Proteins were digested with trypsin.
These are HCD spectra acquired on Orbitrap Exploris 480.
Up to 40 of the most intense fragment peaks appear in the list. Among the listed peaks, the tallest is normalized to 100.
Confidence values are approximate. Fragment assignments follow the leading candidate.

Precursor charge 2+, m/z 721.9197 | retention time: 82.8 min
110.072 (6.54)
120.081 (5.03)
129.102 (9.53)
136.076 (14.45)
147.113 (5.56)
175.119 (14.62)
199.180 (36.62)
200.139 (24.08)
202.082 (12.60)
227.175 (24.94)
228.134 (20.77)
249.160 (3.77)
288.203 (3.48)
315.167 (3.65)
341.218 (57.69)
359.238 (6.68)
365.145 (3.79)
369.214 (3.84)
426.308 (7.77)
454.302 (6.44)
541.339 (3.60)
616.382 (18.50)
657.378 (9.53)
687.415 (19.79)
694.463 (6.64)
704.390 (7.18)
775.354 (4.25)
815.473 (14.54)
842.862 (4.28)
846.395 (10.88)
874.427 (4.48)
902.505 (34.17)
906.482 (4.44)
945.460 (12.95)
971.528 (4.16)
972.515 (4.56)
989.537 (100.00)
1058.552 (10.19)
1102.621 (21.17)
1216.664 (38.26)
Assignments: 175.12 = y1 +R, 288.20 = y2 +L, 359.24 = y3 +A, 616.38 = y6 +GTV, 687.42 = y7 +A, 815.47 = y8 +Q, 902.51 = y9 +S, 989.54 = y10 +S, 1102.62 = y11 +I, 1216.66 = y12 +N, 227.18 = b2 +II, 341.22 = b3 +N, 454.30 = b4 +I, 541.34 = b5 +S, 971.53 = y10-H2O, 972.52 = y10-NH3, 199.18 = a2, 426.31 = a4, 200.14 = internal IN-CO, 228.13 = internal IN, 315.17 = internal NIS
Top candidate: IINISSQAGTVALR (very strong)
Elemental formula: C62H111N19O20; Share of listed intensity explained: 77%; Bond coverage: 10 of 13; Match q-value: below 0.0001
Looks chimeric with: TATILVADDDAAIR, 2+, precursor 722.89. Ions: 775.35 = y7, 846.40 = y8, 945.46 = y9, 1058.55 = y10